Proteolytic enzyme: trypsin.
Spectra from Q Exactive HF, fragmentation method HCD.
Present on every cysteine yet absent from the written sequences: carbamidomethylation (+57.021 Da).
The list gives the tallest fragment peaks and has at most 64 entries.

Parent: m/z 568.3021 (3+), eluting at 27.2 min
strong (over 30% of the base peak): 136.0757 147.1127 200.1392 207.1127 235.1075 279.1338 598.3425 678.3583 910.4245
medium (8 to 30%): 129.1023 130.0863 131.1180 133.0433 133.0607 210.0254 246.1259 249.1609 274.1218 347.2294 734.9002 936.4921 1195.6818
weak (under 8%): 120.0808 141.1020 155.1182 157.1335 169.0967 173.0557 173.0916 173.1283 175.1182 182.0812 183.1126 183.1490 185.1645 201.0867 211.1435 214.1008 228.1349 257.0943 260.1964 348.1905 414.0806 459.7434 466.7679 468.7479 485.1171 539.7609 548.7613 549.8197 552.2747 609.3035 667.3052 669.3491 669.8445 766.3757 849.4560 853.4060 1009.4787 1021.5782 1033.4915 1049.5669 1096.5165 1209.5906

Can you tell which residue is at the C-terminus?
K = lysine.

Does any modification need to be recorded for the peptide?
Nope.

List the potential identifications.
* AYICPANRPLAESIK (confidence 99%)

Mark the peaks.
129.1023  y1-H2O+
130.0863  y1-NH3+
133.0433  imm. C(cam)
136.0757  imm. Y
141.1020  internal PA-CO
147.1127  y1+
169.0967  internal PA
173.0916  internal AE-CO
183.1490  internal PL-CO
201.0867  internal AE
207.1127  a2+
211.1435  internal PL
235.1075  b2+
246.1259  internal IC-CO
260.1964  y2+
274.1218  internal IC
347.2294  y3+
348.1905  b3+
549.8197  y10++
598.3425  y11++
669.3491  y12-H2O++
669.8445  y12-H2O++ isotope
678.3583  y12++
734.9002  y13++
1195.6818  y11+

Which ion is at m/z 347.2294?
At m/z 347.2294: y3+, corresponding to the last 3 residues (SIK), charge 1+.

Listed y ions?
y1, y2, y3, y10, y11, y12 and y13.